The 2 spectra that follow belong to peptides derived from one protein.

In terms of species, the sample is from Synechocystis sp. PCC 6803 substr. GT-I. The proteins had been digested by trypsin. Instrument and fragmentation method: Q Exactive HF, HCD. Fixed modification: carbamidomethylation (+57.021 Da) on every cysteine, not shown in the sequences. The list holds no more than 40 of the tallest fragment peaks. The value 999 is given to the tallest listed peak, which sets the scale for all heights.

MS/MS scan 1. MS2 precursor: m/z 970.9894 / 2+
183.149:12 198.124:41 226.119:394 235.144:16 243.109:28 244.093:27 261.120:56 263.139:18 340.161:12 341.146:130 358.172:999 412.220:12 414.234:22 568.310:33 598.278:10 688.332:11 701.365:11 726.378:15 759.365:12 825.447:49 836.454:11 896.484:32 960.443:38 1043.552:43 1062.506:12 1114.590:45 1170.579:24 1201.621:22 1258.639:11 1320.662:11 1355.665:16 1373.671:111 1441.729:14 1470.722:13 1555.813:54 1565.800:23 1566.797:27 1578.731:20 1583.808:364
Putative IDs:
* AKVDPSQVAFASGDPIPQN: confident, 99%
Peak identities:
* 198.124 = int(PQ-CO)
* 226.119 = int(PQ)
* 243.109 = y2-H2O
* 244.093 = y2-NH3
* 261.120 = y2
* 340.161 = y3-H2O
* 341.146 = y3-NH3
* 358.172 = y3
* 412.220 = int(PSQV)
* 414.234 = b4
* 568.310 = y5
* 726.378 = b7
* 825.447 = b8
* 896.484 = b9
* 1043.552 = b10
* 1114.590 = b11
* 1201.621 = b12
* 1258.639 = b13
* 1355.665 = b14-H2O
* 1373.671 = b14
* 1470.722 = b15
* 1555.813 = a16
* 1565.800 = b16-H2O
* 1566.797 = b16-H2O M+1
* 1583.808 = b16

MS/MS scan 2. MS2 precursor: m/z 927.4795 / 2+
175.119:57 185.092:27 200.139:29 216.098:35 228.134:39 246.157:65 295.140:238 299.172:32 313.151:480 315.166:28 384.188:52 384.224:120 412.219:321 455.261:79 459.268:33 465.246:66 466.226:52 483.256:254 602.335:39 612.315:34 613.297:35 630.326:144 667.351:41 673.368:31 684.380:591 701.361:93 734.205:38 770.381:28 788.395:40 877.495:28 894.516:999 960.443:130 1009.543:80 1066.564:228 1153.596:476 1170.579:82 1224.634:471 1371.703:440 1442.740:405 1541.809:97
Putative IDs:
* PSQVAFASGDPIPQNVAR: confident, 99%
Peak identities:
* 175.119 = y1
* 185.092 = b2
* 200.139 = int(QV-CO)
* 216.098 = int(SQ)
* 228.134 = int(QV)
* 246.157 = y2
* 295.140 = b3-H2O
* 299.172 = int(QVA)
* 313.151 = b3
* 315.166 = int(SQV)
* 384.224 = a4
* 412.219 = b4
* 455.261 = a5
* 459.268 = y4
* 465.246 = b5-H2O
* 466.226 = b5-NH3
* 483.256 = b5
* 602.335 = a6
* 612.315 = b6-H2O
* 613.297 = b6-NH3
* 630.326 = b6
* 667.351 = y6-NH3
* 673.368 = a7
* 684.380 = y6
* 701.361 = b7
* 770.381 = b8-H2O
* 788.395 = b8
* 877.495 = y8-NH3
* 894.516 = y8
* 960.443 = b10
* 1009.543 = y9
* 1066.564 = y10
* 1153.596 = y11
* 1170.579 = b12
* 1224.634 = y12
* 1371.703 = y13
* 1442.740 = y14
* 1541.809 = y15

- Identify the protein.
  Sll1873 protein (sll1873, P74135).

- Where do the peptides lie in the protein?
  AKVDPSQVAFASGDPIPQN (79-97), PSQVAFASGDPIPQNVAR (83-100).

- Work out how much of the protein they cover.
  Of the 121 residues in the protein, the peptides cover 22, or 18%.